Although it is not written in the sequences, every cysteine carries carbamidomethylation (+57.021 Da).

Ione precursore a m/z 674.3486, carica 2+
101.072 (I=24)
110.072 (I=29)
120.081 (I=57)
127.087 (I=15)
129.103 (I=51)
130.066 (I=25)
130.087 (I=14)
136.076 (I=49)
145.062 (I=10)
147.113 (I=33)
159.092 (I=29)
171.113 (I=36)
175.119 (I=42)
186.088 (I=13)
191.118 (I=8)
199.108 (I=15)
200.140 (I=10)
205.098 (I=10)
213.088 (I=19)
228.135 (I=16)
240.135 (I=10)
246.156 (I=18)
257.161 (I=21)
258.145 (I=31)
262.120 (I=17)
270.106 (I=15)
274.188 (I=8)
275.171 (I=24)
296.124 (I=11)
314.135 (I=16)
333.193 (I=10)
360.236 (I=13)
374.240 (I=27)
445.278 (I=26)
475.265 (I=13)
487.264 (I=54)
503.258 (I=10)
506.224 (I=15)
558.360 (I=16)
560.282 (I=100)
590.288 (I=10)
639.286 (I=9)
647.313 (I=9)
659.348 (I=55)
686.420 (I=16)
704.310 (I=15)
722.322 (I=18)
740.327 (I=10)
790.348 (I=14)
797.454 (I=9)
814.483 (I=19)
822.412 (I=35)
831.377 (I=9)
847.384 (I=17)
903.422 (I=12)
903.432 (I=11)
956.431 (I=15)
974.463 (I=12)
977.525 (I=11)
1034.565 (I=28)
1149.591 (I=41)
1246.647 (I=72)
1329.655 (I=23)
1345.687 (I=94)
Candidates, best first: {"TPDGYQQLAVQK": 0.99}
Modifications: none
Calculated mass: 1346.6830 Da
Intensity explained: 40%
Cleavages seen: 10 of 11
Order not fixed by the main ion series: G4-Y5
Fragment ions:
1246.65: y11
129.10: y1-H2O
136.08: Imm-Y
1149.59: y10
171.11: a2
147.11: y1
258.15: y2-NH3
1034.57: y9
374.24: y3
445.28: y4
101.07: Imm-Q
275.17: y2
257.16: y2-H2O
814.48: y7
314.14: b3
558.36: y5
686.42: y6
199.11: b2
130.09: y1-NH3
903.42: b8
974.46: b9
296.12: b3-H2O
797.45: y7-NH3

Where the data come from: The sample analysed here came from Enterobacter cloacae. Sample details: strain: ATCC 23355; material: cell lysate; extract: streptavidin enrichment of click-labelled proteins. Digest: trypsin. Note that the instrument was Q Exactive Plus. Charge deconvolution was applied to those fragments whose charge was readable.